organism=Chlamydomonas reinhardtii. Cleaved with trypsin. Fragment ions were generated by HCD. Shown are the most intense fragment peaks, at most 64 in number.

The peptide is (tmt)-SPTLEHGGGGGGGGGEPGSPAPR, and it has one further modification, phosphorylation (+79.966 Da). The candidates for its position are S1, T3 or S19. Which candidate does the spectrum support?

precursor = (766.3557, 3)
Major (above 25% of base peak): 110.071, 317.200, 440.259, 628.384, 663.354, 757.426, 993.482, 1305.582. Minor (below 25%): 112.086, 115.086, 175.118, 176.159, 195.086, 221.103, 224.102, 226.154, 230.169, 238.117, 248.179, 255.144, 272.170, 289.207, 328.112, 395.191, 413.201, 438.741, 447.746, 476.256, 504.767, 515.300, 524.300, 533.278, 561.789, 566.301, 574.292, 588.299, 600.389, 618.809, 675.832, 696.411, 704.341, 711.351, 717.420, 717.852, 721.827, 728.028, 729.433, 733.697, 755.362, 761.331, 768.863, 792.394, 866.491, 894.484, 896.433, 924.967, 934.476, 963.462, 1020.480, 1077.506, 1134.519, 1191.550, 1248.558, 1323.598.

There is a fit between b3 at 515.300, b4 at 628.384 and b5 at 757.426 and S19, and none between b3 at 515.300, b4 at 628.384 and b5 at 757.426 and T3. The signal assigned to b1 at 317.200, b4 at 628.384 and b5 at 757.426 is compatible with S19 and not with S1. The residue carrying it is S19: (tmt)-SPTLEHGGGGGGGGGEPGS(ph)PAPR.

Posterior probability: 99%
Matched peaks:
immonium H 110.071
b5 757.426
y4 440.259
y7-H3PO4 663.354
b4 628.384
y17-H3PO4 1305.582
b1 317.200
b3 515.300
y2 272.170
b6++ 447.746
whole tag 230.169
y16-H3PO4 1248.558
y2-NH3 255.144
y1 175.118
a4 600.389
b7++ 476.256
a5 729.433
b8++ 504.767
parent-H3PO4+++ 733.697
internal-HG 195.086
b14++ 675.832
b16++ 768.863
b10++ 561.789
y12-H3PO4 1020.480
y18-H3PO4++ 721.827
b6-H2O++ 438.741
y13-H3PO4 1077.506
y7 761.331
b12++ 618.809
y8-H3PO4 792.394
y11-H3PO4 963.462
y15-H3PO4 1191.550
y14-H3PO4 1134.519
b6 894.484
immonium R-NH3 112.086
a6 866.491
a1 289.207
b9++ 533.278
b15++ 704.341
y6-H3PO4 566.301